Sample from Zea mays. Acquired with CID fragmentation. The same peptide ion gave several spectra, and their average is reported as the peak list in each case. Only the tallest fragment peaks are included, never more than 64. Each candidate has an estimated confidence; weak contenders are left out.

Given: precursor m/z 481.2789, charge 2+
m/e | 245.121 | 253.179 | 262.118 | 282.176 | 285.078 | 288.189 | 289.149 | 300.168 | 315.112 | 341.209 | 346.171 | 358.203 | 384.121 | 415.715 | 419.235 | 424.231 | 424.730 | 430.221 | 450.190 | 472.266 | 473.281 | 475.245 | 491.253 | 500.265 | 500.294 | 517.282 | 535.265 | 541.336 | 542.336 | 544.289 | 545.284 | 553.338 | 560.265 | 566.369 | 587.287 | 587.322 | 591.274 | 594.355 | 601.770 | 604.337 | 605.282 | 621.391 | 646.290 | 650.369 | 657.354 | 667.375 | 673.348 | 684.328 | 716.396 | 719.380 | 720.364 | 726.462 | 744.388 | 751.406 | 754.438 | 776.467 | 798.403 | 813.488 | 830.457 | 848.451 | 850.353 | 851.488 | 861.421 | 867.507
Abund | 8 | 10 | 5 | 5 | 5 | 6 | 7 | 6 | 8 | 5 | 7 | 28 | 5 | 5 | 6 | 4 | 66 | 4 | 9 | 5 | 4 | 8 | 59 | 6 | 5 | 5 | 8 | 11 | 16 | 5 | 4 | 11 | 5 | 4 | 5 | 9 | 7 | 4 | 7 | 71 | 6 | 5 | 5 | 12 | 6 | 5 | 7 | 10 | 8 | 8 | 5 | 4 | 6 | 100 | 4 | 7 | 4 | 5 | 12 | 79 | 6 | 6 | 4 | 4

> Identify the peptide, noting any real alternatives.
LPFIWSAK 0.99

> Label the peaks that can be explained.
751.406: y6, 848.451: y7, 604.337: y5, 424.730: y7++, 491.253: y4, 358.203: b3, 830.457: y7-H2O, 587.322: y5-NH3, 716.396: a6, 245.121: internal PF, 744.388: b6, 300.168: internal IW, 657.354: b5, 472.266: p-H2O++, 415.715: y7-H2O++, 544.289: internal PFIW